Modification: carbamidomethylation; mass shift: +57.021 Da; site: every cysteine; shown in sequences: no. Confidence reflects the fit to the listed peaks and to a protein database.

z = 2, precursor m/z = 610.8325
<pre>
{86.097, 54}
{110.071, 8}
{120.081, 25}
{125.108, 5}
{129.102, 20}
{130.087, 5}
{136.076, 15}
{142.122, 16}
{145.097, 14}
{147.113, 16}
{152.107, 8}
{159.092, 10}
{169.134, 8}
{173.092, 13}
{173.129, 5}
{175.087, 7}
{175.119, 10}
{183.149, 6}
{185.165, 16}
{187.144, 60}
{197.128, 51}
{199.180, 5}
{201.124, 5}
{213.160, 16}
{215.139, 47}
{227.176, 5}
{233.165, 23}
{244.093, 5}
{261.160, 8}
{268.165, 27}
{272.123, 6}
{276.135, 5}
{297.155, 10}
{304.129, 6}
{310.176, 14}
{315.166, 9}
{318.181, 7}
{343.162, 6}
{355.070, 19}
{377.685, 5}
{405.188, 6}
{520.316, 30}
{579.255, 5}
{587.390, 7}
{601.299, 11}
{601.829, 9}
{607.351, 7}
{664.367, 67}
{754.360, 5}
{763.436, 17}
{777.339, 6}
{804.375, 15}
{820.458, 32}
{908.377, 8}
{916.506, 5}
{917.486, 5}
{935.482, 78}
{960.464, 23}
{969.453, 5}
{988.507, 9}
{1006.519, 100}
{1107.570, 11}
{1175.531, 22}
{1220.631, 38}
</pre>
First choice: LTAN[Deamidated]GVGSPIYK
Certainty: confident
Chemical formula: C55H89N13O18 | Monoisotopic mass: 1219.6449 Da | Precursor error: +4.6 ppm | Cleavages seen: 10 of 11 | Observed mass: 1219.650 Da
Ion assignments:
147.11 y1+
310.18 y2+
520.32 y4+
607.35 y5+
664.37 y6+
763.44 y7+
820.46 y8+
935.48 y9+
1006.52 y10+
1107.57 y11+
215.14 b2+
129.10 y1-H2O+
130.09 y1-NH3+
988.51 y10-H2O+
197.13 b2-H2O+
268.17 b3-H2O+
187.14 a2+
601.83 p-H2O++
145.10 int(TA-CO)
173.09 int(TA)
244.09 int(AN[Deamidated]G)
272.12 int(N[Deamidated]GV)
343.16 int(AN[Deamidated]GV)
86.10 immonium L/I
136.08 immonium Y

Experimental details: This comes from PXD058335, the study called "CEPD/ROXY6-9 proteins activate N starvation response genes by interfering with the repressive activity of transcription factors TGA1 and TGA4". Sample: Arabidopsis thaliana. The sample: strain: Col-0; material: root; treatment: biotin 150 µM, 1 h; extract: streptavidin pull-down of biotinylated proteins. Cleavage enzyme: trypsin. Run on Q Exactive HF. Multiply charged fragments may be listed at their singly charged m/z, since the data were charge-deconvoluted.